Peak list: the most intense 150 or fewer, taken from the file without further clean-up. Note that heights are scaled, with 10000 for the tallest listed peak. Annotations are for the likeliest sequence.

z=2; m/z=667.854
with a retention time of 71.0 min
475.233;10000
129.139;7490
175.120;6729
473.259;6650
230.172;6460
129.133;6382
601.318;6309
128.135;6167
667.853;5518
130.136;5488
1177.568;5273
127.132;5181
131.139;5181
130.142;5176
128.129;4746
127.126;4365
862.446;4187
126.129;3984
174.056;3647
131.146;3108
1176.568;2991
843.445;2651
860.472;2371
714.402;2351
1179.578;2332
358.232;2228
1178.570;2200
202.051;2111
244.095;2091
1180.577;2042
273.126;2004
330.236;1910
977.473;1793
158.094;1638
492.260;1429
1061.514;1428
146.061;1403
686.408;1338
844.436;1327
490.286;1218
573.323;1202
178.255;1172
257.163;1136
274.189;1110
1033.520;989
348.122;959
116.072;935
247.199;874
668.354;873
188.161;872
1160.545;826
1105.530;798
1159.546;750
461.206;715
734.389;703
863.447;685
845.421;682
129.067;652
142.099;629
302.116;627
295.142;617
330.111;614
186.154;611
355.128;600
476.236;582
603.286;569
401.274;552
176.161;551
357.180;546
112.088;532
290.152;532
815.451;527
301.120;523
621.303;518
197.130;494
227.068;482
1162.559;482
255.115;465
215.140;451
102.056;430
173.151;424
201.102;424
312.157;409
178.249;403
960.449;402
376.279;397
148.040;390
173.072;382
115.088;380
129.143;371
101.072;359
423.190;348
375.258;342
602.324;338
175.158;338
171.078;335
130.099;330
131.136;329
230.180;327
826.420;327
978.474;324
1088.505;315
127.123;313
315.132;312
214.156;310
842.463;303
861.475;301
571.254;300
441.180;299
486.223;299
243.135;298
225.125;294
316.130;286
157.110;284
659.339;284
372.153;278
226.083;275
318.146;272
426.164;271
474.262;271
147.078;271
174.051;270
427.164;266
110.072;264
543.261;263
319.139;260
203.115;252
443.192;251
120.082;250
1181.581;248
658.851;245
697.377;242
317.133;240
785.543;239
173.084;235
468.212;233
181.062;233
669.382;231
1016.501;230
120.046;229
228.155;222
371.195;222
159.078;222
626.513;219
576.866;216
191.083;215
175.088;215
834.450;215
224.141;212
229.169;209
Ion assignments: 175.120: y1 +R, 274.189: y2 +V, 492.260: y3 +W[Dioxidation], 621.303: y4 +E, 734.389: y5 +I, 862.446: y6 +Q, 977.473: y7 +D, 358.232: b1 +[TMT6plex]-Q, 473.259: b2 +D, 601.318: b3 +Q, 714.402: b4 +I, 843.445: b5 +E, 1061.514: b6 +W[Dioxidation], 157.110: y1-H2O, 158.094: y1-NH3, 257.163: y2-NH3, 475.233: y3-NH3, 603.286: y4-H2O, 844.436: y6-H2O, 845.421: y6-NH3, 960.449: y7-NH3, 697.377: b4-NH3, 826.420: b5-NH3, 330.236: a1, 573.323: a3, 686.408: a4, 815.451: a5, 1033.520: a6, 658.851: prec-H2O++, 659.339: prec-NH3++, 667.853: prec++, 215.140: int(IE-CO), 225.125: int(IE-H2O), 243.135: int(IE), 244.095: int(DQ), 290.152: int(W[Dioxidation]V-CO), 318.146: int(W[Dioxidation]V), 330.111: int(EW[Dioxidation]-H2O), 348.122: int(EW[Dioxidation]), 357.180: int(DQI), 371.195: int(QIE), 443.192: int(IEW[Dioxidation]-H2O), 461.206: int(IEW[Dioxidation]), 486.223: int(DQIE), 101.072: immonium Q, 102.056: immonium E, 112.088: immonium R-NH3, 230.172: cleaved tag, 126.129: reporter, 127.123: reporter, 127.126: reporter, 127.132: reporter, 128.129: reporter, 128.135: reporter, 129.133: reporter, 129.139: reporter, 129.143: reporter, 130.136: reporter, 130.142: reporter, 131.136: reporter, 131.139: reporter, 131.146: reporter, 474.262: b2 isotope, 476.236: y3-NH3 isotope, 602.324: b3 isotope, 668.354: prec++ isotope, 863.447: y6 isotope, 978.474: y7 isotope
Rank 1: [TMT6plex]-QDQIEW[Dioxidation]VR
Certainty: very likely
Lower-ranked matches: none
Elemental formula: C55[13C]4H92N15[15N]O19
Theoretical neutral mass: 1333.6829 Da
Intensity explained: 72%
Bond coverage: 7 of 7
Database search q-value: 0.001
Protein: Precorrin-3B C17-methyltransferase (Dhaf_1300, B8G238)
Protein's organism: Desulfitobacterium hafniense
Precursor neutral mass: 1333.693 Da
Order not shown by the fragments: none

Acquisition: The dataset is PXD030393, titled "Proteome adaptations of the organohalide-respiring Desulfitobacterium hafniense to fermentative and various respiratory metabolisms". This sample is of Desulfitobacterium hafniense DCB-2 origin. The sample: strain: DCB-2; material: cells; extract: OFF-Gel peptide fraction; fraction: 01. The digesting enzyme was trypsin. Spectra were acquired by HCD fragmentation; the instrument was Orbitrap Fusion Lumos.